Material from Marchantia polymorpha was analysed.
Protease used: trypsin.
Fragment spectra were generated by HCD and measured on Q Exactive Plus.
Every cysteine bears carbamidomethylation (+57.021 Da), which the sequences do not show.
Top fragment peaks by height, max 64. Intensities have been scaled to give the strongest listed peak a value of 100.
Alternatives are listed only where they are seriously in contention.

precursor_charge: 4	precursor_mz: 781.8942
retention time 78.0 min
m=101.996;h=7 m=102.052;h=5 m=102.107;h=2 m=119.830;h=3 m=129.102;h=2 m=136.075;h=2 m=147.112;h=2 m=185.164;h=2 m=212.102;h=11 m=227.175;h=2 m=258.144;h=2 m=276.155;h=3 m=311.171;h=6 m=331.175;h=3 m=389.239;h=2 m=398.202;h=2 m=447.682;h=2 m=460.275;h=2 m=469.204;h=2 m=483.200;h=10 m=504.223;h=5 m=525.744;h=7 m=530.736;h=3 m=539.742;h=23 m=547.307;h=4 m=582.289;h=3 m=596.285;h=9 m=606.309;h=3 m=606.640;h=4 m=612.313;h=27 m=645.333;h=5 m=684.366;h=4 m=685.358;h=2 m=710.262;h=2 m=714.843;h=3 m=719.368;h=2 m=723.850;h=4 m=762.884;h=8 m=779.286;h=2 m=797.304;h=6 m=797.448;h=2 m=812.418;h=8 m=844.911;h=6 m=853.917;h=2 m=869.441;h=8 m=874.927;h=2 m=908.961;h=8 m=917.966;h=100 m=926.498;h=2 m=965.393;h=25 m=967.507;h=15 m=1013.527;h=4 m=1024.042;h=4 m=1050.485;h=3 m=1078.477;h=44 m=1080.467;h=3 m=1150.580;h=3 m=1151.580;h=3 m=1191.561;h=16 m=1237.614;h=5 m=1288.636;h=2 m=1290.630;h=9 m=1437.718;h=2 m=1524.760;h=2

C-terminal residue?
Lysine, symbol K.

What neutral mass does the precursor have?
It comes to 3123.548 Da, via (m/z − 1.00728) × 4.

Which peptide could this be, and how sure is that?
  AAEEHGDSPALIVPNVSSLSHSELHSAIEK | 99%

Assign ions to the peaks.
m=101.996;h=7[unknown] m=102.052;h=5[unknown] m=102.107;h=2[unknown] m=119.830;h=3[unknown] m=129.102;h=2[y1-H2O] m=136.075;h=2[unknown] m=147.112;h=2[y1] m=185.164;h=2[unknown] m=212.102;h=11[internal-PN] m=227.175;h=2[internal-LI] m=258.144;h=2[y2-H2O] m=276.155;h=3[y2] m=311.171;h=6[internal-VPN] m=331.175;h=3[unknown] m=389.239;h=2[y3] m=398.202;h=2[internal-PNVS] m=447.682;h=2[b9^2] m=460.275;h=2[y4] m=469.204;h=2[unknown] m=483.200;h=10[b10^2] m=504.223;h=5[unknown] m=525.744;h=7[unknown] m=530.736;h=3[b11-H2O^2] m=539.742;h=23[b11^2] m=547.307;h=4[y5] m=582.289;h=3[unknown] m=596.285;h=9[b12^2] m=606.309;h=3[unknown] m=606.640;h=4[unknown] m=612.313;h=27[y17^3] m=645.333;h=5[y18^3] m=684.366;h=4[y6] m=685.358;h=2[unknown] m=710.262;h=2[unknown] m=714.843;h=3[unknown] m=719.368;h=2[y13^2] m=723.850;h=4[unknown] m=762.884;h=8[y14^2] m=779.286;h=2[b8-H2O] m=797.304;h=6[b8] m=797.448;h=2[y7] m=812.418;h=8[y15^2] m=844.911;h=6[unknown] m=853.917;h=2[unknown] m=869.441;h=8[y16^2] m=874.927;h=2[unknown] m=908.961;h=8[y17-H2O^2] m=917.966;h=100[y17^2] m=926.498;h=2[y8] m=965.393;h=25[b10] m=967.507;h=15[y18^2] m=1013.527;h=4[y9] m=1024.042;h=4[y19^2] m=1050.485;h=3[a11] m=1078.477;h=44[b11] m=1080.467;h=3[unknown] m=1150.580;h=3[y10] m=1151.580;h=3[y10 isotope] m=1191.561;h=16[b12] m=1237.614;h=5[y11] m=1288.636;h=2[unknown] m=1290.630;h=9[b13] m=1437.718;h=2[y13] m=1524.760;h=2[y14]

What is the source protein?
2-hydroxyacyl-CoA lyase (AXG93_3114s1020, A0A176W849), residues 14 to 43.